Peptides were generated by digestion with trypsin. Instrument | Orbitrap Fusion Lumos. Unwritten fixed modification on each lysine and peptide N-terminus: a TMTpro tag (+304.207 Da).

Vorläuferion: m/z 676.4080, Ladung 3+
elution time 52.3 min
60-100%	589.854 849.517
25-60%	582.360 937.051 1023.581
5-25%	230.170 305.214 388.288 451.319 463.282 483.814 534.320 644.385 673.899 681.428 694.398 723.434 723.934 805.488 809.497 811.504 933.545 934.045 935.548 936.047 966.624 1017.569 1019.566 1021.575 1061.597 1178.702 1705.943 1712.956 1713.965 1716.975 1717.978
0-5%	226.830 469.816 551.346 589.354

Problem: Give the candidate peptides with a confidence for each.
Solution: GTAKPDPAVMK
Estimated confidence: 0.99

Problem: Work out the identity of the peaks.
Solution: 305.214 (cleaved tag), 451.319 (y(1)), 463.282 (b(2)), 483.814 (b(4)^2), 534.320 (b(3)), 582.360 (y(2)), 589.854 (b(6)^2), 673.899 (b(8)^2), 681.428 (y(3)), 723.434 (b(9)^2), 723.934 (b(9)^2+i), 849.517 (y(5)), 966.624 (b(4)), 1061.597 (y(7)), 1178.702 (b(6))

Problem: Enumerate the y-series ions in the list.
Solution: y1, y2, y3, y5 and y7.

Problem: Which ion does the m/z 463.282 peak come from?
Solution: The ion at m/z 463.282 is b(2), corresponding to the first 2 residues (GT), charge 1+.

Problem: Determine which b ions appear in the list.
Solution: b2, b3, b4, b6, b8 and b9.

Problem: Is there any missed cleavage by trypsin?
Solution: Missed sites: 0.